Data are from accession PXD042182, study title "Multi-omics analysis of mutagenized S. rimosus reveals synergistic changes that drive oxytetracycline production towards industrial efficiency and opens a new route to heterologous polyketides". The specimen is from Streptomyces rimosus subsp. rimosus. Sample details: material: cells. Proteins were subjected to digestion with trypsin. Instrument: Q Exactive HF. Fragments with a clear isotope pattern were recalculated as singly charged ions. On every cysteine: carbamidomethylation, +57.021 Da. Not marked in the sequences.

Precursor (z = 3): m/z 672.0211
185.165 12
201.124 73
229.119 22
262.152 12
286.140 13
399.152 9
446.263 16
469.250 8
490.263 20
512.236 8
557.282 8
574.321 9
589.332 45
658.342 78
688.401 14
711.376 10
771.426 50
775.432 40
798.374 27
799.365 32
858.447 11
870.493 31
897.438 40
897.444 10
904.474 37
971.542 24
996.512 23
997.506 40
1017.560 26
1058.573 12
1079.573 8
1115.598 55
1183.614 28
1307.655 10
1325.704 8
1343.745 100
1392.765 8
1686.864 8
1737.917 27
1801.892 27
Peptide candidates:
* TDRPVNDVVIESVVVESR at M+1, 0.90
Formula: C85H145N25O31
Theoretical neutral mass: 2012.0538 Da
Share of listed intensity explained: 25%
Observed mass: 2013.041 Da (M+1 peak)
Residues whose order the peaks leave open: T1-D7, V15-E16, S17-R18
Ion assignments: {"262.152": "y2+", "490.263": "y4+", "589.332": "y5+", "688.401": "y6+", "775.432": "y7+", "904.474": "y8+", "1017.560": "y9+", "798.374": "b7+", "897.444": "b8+", "996.512": "b9+", "1307.655": "b12-H2O+"}